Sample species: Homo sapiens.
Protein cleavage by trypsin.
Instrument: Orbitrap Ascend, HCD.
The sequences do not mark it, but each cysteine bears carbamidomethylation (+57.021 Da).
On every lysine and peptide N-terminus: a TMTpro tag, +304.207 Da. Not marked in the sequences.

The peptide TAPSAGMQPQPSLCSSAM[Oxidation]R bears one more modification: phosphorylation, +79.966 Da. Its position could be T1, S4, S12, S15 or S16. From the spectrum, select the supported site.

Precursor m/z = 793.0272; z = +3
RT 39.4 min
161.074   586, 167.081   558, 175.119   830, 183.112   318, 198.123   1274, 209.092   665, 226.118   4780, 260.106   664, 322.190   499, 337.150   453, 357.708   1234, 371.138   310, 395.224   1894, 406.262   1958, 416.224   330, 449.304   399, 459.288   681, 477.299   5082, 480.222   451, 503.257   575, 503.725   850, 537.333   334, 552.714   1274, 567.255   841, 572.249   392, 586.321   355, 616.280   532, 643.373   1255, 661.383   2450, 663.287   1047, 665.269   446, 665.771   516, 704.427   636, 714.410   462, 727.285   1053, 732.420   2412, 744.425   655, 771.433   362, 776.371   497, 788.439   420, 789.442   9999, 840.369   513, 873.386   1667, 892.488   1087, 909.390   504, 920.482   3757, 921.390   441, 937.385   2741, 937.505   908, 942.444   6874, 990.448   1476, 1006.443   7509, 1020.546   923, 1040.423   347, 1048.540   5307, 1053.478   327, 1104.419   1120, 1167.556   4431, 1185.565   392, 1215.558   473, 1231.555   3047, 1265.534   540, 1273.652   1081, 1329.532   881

The site is S12: TAPSAGMQPQPS[Phospho]LCSSAM[Oxidation]R. Ion(s) y5 at 567.255, y6 at 727.285 and y7 at 840.369: match for S12, no match for S15. Supporting ion data: y5 at 567.255, y6 at 727.285 and y7 at 840.369. Fit: S12, not S16. Ion(s) b6 at 789.442, b7 at 920.482 and b8 at 1048.540: match for S12, no match for S4.

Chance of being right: 0.99
Interpreted peaks:
175.12,y1
480.22,y4
567.26,y5
727.29,y6
840.37,y7
1104.42,y9
552.71,y9^2
1329.53,y11
665.27,y11^2
406.26,b1
477.30,b2
661.38,b4
732.42,b5
789.44,b6
920.48,b7
1048.54,b8
1273.65,b10
416.22,y4-64
503.26,y5-64
663.29,y6-64
776.37,y7-64
909.39,y8-98
1006.44,y9-98
1040.42,y9-64
503.73,y9-98^2
1231.56,y11-98
1265.53,y11-64
616.28,y11-98^2
459.29,b2-18
643.37,b4-18
714.41,b5-18
771.43,b6-18
449.30,a2
704.43,a5
892.49,a7
1020.55,a8
198.12,int(QP-28)
226.12,int(QP)
260.11,int(MQ)
572.25,int(PSAGMQ)
665.77,y11^2 iso1